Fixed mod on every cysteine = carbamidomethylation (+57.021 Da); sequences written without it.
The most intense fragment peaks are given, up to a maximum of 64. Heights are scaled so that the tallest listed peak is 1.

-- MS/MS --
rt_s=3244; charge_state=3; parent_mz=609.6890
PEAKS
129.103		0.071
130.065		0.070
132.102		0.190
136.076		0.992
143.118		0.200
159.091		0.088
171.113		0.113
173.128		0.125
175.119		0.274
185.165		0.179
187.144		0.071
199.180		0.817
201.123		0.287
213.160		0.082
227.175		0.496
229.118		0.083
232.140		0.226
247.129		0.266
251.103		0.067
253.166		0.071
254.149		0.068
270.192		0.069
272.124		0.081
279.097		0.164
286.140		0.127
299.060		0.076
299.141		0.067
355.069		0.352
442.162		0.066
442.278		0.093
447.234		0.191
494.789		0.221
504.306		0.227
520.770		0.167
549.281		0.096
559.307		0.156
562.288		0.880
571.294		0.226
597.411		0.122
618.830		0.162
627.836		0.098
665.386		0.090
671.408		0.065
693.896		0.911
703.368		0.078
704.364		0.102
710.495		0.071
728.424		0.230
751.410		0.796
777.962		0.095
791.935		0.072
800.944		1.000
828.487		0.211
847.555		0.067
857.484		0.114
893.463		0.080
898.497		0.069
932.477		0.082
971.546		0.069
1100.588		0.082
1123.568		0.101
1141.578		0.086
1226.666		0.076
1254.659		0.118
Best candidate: LLVDGLVESGFVRPVAR, 0.99
Elemental formula: C83H139N23O23; Theoretical neutral mass: 1826.0414 Da; Error: +2.1 ppm; Backbone bonds with an ion: 9 of 16; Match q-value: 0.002; Source protein: Cytokinin riboside 5'-monophosphate phosphoribohydrolase (FRAAL6099, Q0RCV1); Species: Frankia alni
Identified fragments: y1 (175.12), y4 (442.28), y9(2+) (494.79), y10(2+) (559.31), y12(2+) (665.39), y13(2+) (693.90), y14(2+) (751.41), y15(2+) (800.94), y16(2+) (857.48), b2 (227.18), y9-NH3 (971.55), y10-NH3 (1100.59), y15-H2O(2+) (791.94), a2 (199.18), internal VDG (272.12), internal DGL (286.14)
Apparently also in the isolation window: LRPHPYEFTLYYDI (3+), giving y1 (132.10), y2 (247.13), b2 (270.19), b4 (504.31), b7 (893.46), b9 (1141.58), b10 (1254.66)

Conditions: The sample comes from Frankia alni ACN14a. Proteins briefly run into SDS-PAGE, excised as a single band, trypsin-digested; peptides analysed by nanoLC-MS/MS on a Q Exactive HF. Sample conditions: strain: ACN14a. The enzyme used for digestion was trypsin.